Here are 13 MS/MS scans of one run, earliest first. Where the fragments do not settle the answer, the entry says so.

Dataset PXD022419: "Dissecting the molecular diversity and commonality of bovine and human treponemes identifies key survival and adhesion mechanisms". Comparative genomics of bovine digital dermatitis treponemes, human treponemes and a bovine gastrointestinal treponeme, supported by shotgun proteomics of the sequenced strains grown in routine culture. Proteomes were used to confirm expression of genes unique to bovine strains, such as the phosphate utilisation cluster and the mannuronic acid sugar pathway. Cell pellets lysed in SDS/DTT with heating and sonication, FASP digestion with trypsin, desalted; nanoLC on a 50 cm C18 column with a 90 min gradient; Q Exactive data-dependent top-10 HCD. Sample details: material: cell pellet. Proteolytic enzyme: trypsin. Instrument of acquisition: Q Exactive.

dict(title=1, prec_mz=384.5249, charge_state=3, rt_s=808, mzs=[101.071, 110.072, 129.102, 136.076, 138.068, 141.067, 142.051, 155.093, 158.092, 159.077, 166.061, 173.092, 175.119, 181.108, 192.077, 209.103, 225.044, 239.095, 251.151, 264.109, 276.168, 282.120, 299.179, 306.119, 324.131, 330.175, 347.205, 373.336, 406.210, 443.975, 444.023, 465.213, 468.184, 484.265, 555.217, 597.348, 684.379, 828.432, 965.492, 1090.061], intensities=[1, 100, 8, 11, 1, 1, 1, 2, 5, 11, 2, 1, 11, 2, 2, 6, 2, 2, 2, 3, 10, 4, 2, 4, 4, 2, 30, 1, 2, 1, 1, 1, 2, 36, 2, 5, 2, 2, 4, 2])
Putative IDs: not identified

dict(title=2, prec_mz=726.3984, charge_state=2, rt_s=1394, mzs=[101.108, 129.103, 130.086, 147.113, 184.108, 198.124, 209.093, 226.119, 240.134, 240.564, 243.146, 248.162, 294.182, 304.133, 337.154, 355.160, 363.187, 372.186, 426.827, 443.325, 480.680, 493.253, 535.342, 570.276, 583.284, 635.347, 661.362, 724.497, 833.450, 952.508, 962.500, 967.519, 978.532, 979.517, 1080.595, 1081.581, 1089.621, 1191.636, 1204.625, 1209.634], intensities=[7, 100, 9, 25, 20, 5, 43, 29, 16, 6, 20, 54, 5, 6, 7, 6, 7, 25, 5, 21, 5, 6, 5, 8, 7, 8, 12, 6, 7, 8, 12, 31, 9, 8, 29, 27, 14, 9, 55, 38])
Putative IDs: no reliable match

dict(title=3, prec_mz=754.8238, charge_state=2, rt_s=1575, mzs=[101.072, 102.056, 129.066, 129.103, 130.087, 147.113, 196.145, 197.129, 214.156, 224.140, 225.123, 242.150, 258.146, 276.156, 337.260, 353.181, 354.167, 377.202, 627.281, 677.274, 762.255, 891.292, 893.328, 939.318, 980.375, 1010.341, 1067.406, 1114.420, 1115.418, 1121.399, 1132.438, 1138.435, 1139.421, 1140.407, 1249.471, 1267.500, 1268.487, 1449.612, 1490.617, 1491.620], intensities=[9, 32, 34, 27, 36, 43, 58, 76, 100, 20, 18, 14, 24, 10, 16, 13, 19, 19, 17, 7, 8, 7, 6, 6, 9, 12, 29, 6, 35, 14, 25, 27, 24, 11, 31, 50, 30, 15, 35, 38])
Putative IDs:
* QIEASSSEYDTEK with a sodium ion in place of a proton (+21.982 Da) (unlocalised)	very likely
What each peak is: a1 = 101.07; imm E = 102.06; y1-H2O = 129.10; y1-NH3 = 130.09; y1 = 147.11; a2 = 214.16; b2-H2O = 224.14; b2-NH3 = 225.12; b2 = 242.15; y2-H2O = 258.15; y2 = 276.16; b3-H2O = 353.18; b3-NH3 = 354.17; y3 = 377.20; y5 = 677.27; y8 = 980.38; y9 = 1067.41; b10-H2O = 1114.42; b10-NH3 = 1115.42; b10 = 1132.44; y10 = 1138.44; y11-H2O = 1249.47; y11 = 1267.50

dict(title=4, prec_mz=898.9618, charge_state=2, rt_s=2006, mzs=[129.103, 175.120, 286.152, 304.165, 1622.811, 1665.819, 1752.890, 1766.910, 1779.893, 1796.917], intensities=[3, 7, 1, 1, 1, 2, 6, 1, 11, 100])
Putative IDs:
* SGTGLAQGTTVEQLKER with a sodium ion in place of a proton (+21.982 Da); the site is not settled	toss-up
What each peak is: y1 = 175.12; y2-H2O = 286.15; y2 = 304.17; b16 = 1622.81; prec = 1796.92

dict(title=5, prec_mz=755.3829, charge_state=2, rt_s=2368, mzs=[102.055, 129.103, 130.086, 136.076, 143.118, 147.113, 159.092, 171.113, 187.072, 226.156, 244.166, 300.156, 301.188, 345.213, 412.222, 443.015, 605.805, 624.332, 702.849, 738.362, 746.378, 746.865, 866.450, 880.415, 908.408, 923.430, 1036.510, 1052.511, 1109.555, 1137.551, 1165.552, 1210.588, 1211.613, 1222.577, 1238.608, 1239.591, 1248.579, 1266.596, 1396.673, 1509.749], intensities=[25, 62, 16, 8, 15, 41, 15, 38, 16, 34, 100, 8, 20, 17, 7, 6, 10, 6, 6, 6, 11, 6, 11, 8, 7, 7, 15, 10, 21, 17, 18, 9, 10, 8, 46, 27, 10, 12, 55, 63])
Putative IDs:
* IGETGWIEKETPK + a sodium ion in place of a proton (+21.982 Da) (site open)	very likely
What each peak is: imm E = 102.06; y1-H2O = 129.10; y1-NH3 = 130.09; a2 = 143.12; y1 = 147.11; imm W = 159.09; b2 = 171.11; internal GE = 187.07; y2-H2O = 226.16; y2 = 244.17; b3 = 300.16; y3 = 345.21; y10^2 = 605.81; prec-H2O^2 = 746.38; prec-NH3^2 = 746.87; y7 = 866.45; a8 = 880.42; b8 = 908.41; b9 = 1036.51; y9 = 1109.56; a10 = 1137.55; b10 = 1165.55; y10 = 1210.59; a11 = 1238.61; b11-H2O = 1248.58; b11 = 1266.60; y12 = 1396.67; prec = 1509.75

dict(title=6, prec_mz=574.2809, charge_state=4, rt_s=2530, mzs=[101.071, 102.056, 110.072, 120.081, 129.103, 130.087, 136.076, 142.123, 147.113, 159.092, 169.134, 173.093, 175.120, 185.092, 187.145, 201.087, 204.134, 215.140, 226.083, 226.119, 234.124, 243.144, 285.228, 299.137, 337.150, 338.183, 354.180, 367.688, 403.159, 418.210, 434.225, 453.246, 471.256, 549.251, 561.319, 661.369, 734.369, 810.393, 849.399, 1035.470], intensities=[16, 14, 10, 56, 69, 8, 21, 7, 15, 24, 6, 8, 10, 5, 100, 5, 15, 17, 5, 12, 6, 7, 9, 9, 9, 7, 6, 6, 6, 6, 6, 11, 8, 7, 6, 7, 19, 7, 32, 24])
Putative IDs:
* TLENKVPSNFEWN[+0.9840]GKDTEGK	very likely
Theoretical neutral mass: 2293.0863 Da | Explained intensity: 71% | Bond coverage: 8 of 19
What each peak is: imm E = 102.06; imm F = 120.08; y1-H2O = 129.10; y1-NH3 = 130.09; y1 = 147.11; imm W = 159.09; internal PS = 185.09; a2 = 187.15; y2 = 204.13; b2 = 215.14; internal NK = 243.14; internal PSN = 299.14; y7^2 = 367.69; y4 = 434.23; internal ENKV = 471.26; y5 = 549.25; y7 = 734.37; y8 = 849.40; y9 = 1035.47

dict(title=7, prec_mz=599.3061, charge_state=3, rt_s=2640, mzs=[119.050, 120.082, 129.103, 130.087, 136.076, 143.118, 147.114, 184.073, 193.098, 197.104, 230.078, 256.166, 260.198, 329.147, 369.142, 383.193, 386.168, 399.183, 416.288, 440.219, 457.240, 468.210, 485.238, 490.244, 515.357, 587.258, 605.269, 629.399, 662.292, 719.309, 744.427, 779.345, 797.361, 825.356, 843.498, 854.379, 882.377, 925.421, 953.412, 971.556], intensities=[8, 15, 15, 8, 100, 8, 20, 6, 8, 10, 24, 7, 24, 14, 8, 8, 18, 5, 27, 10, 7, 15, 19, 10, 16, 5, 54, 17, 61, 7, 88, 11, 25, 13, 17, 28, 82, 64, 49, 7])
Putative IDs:
* GRFEDGYGAVN[+0.9840]NVGVIK	very likely
* GRFEDGYGAVNN[+0.9840]VGVIK	long shot
Theoretical neutral mass: 1794.8901 Da | Explained intensity: 89% | Bond coverage: 12 of 16
What each peak is (first sequence): imm F = 120.08; y1-H2O = 129.10; y1-NH3 = 130.09; imm Y = 136.08; y1 = 147.11; b2-NH3 = 197.10; internal N[+0.9840]N = 230.08; internal VGV = 256.17; y2 = 260.20; internal VN[+0.9840]N = 329.15; internal N[+0.9840]NVG = 386.17; y4 = 416.29; b9-H2O^2 = 468.21; b4 = 490.24; y5 = 515.36; b5-H2O = 587.26; b5 = 605.27; y6 = 629.40; b6 = 662.29; y7 = 744.43; a7 = 797.36; b7 = 825.36; y8 = 843.50; a8 = 854.38; b8 = 882.38; a9 = 925.42; b9 = 953.41; y10 = 971.56

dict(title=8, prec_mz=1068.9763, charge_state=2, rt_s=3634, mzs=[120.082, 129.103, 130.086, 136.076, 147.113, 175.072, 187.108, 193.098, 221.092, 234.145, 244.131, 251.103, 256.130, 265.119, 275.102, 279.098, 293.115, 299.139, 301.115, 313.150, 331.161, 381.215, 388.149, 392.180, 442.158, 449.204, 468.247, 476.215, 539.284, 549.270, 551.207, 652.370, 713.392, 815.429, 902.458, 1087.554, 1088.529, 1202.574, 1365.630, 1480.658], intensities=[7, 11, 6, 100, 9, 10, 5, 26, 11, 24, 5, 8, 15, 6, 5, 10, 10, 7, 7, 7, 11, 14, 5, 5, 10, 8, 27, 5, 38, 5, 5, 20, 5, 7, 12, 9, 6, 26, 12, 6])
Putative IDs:
* SSVGYYDYN[+0.9840]GQSYIASFSK	very likely
* SSVGYYDYNGQ[+0.9840]SYIASFSK	long shot
Theoretical neutral mass: 2135.9324 Da | Explained intensity: 88% | Bond coverage: 14 of 18
What each peak is (first sequence): imm F = 120.08; y1-H2O = 129.10; y1-NH3 = 130.09; imm Y = 136.08; y1 = 147.11; b2 = 175.07; internal SV = 187.11; internal GY-CO = 193.10; internal GY = 221.09; y2 = 234.15; internal SVG = 244.13; internal SY = 251.10; b3-H2O = 256.13; internal YD = 279.10; internal N[+0.9840]GQ = 301.12; b4-H2O = 313.15; b4 = 331.16; y3 = 381.22; internal N[+0.9840]GQS = 388.15; internal YYD = 442.16; y4 = 468.25; b5-H2O = 476.22; y5 = 539.28; y6 = 652.37; y7 = 815.43; y8 = 902.46; y10 = 1087.55; y11 = 1202.57; y12 = 1365.63; y13 = 1480.66

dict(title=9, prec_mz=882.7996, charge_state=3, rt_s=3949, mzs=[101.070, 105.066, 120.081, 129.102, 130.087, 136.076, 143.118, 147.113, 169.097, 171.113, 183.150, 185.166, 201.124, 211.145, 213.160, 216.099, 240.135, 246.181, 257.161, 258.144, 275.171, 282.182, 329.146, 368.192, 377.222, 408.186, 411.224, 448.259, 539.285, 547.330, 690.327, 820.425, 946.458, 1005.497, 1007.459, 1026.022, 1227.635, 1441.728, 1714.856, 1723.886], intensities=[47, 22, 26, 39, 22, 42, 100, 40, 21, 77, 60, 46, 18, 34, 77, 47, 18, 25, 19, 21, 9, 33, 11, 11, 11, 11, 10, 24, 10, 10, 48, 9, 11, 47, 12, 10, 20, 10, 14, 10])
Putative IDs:
* GLSQPIAEQPALLTTVGQSADVAMVK with a sodium ion in place of a proton (+21.982 Da); the site is not settled	toss-up
What each peak is: imm Q = 101.07; y1-H2O = 129.10; y1-NH3 = 130.09; a2 = 143.12; y1 = 147.11; internal PA = 169.10; b2 = 171.11; internal PI-CO = 183.15; internal LS = 201.12; internal PI = 211.15; internal SQ = 216.10; b3-H2O = 240.14; y2 = 246.18; b3 = 258.14; internal PIA = 282.18; b4-H2O = 368.19; y3 = 377.22; y4 = 448.26; y5 = 547.33; y8 = 820.43; b9 = 946.46; y10 = 1005.50; y20^2 = 1026.02; b12 = 1227.64

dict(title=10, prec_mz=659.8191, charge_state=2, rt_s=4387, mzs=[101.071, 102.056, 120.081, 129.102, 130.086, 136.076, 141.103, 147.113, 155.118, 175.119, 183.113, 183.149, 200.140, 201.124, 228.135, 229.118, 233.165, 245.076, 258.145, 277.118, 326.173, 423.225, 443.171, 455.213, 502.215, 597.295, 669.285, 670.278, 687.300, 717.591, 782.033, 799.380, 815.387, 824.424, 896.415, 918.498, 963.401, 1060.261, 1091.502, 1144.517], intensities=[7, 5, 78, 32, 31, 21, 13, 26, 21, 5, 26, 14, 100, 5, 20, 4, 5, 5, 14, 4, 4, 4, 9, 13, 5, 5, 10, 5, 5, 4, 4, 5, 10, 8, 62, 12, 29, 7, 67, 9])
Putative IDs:
* NIFEAIADFEK with a sodium ion in place of a proton (+21.982 Da); the site is not settled	long shot
What each peak is: imm E = 102.06; imm F = 120.08; y1-H2O = 129.10; y1-NH3 = 130.09; y1 = 147.11; a2 = 200.14; b2 = 228.14; y2-H2O = 258.15; internal FE = 277.12; y3 = 423.23; y7 = 815.39; b8 = 896.42; y9 = 1091.50

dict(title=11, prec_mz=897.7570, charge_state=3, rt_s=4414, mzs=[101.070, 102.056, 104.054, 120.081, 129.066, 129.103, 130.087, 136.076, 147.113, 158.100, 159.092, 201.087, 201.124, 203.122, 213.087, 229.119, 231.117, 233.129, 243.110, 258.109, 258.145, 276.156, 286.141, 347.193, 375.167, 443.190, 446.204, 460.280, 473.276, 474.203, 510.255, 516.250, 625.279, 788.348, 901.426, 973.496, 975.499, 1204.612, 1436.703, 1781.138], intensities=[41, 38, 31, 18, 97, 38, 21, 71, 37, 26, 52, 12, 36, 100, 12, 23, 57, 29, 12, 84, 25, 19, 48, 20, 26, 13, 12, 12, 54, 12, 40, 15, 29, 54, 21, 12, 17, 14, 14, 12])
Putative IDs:
* MVIDGLWTADPYNANQIYDYAEK at M+1	very likely
Theoretical neutral mass: 2689.2370 Da | Explained intensity: 69% | Bond coverage: 9 of 22
What each peak is: imm Q = 101.07; imm E = 102.06; imm M = 104.05; y1-H2O = 129.10; y1-NH3 = 130.09; imm Y = 136.08; y1 = 147.11; imm W = 159.09; internal AE = 201.09; internal ID-CO = 201.12; a2 = 203.12; internal DP = 213.09; internal ID = 229.12; b2 = 231.12; internal NQ = 243.11; y2-H2O = 258.15; y2 = 276.16; internal IDG = 286.14; y3 = 347.19; internal PYN = 375.17; internal PYNA = 446.20; internal WTAD = 474.20; y4 = 510.26; b5 = 516.25; y5 = 625.28; y6 = 788.35; y7 = 901.43

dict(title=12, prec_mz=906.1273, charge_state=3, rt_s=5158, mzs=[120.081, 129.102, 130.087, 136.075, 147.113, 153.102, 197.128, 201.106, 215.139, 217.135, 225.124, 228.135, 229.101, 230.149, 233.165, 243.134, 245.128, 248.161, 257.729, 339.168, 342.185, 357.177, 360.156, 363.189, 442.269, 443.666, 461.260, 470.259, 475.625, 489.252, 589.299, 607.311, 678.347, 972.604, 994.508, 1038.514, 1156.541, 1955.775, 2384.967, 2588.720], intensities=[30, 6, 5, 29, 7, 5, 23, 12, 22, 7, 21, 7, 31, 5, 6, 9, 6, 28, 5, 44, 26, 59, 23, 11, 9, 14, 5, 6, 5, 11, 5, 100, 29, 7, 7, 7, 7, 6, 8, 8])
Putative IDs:
* ELNIPM[+15.9949]LFIGTGEQYSDIAPFDTK at M+1	very likely
Theoretical neutral mass: 2714.3149 Da | Explained intensity: 72% | Bond coverage: 9 of 23
What each peak is: imm F = 120.08; y1-H2O = 129.10; y1-NH3 = 130.09; imm Y = 136.08; y1 = 147.11; a2 = 215.14; internal PF-CO = 217.14; b2-H2O = 225.12; internal LN = 228.14; y2-H2O = 230.15; b2 = 243.13; internal PF = 245.13; y2 = 248.16; b3-H2O = 339.17; b3 = 357.18; internal PFD = 360.16; y3 = 363.19; a4 = 442.27; b4 = 470.26; y5-H2O = 589.30; y5 = 607.31; y6 = 678.35; y10 = 1156.54

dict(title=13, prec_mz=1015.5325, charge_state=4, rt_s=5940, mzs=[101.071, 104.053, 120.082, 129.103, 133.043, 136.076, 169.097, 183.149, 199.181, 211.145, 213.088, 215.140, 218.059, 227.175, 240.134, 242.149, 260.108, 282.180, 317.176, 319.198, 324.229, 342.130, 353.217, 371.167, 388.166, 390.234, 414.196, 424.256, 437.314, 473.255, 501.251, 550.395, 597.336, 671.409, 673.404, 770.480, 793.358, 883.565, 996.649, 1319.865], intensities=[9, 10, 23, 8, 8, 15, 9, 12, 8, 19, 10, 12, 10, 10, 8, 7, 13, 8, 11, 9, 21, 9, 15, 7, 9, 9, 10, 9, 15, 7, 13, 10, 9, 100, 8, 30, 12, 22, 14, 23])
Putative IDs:
* GC[+57.0215]LGIYEPDESC[+57.0215]PSLFSADINAIQTPLLILVPALAATK at M+1	very likely
Theoretical neutral mass: 4057.0792 Da | Explained intensity: 84% | Bond coverage: 11 of 37
What each peak is: imm Q = 101.07; imm F = 120.08; y1-H2O = 129.10; imm C(cam) = 133.04; imm Y = 136.08; internal PA = 169.10; internal PL-CO = 183.15; internal LL-CO = 199.18; internal PL = 211.15; internal PD = 213.09; b2 = 218.06; internal LL = 227.18; internal IQ = 242.15; internal PAL = 282.18; y3 = 319.20; internal PLL = 324.23; internal EPD = 342.13; internal PALA = 353.22; b4 = 388.17; y4 = 390.23; internal PALAA = 424.26; internal PLLI = 437.31; a5 = 473.26; b5 = 501.25; internal PLLIL = 550.40; y7 = 671.41; y8 = 770.48; b7 = 793.36; y9 = 883.57; y10 = 996.65; y13 = 1319.87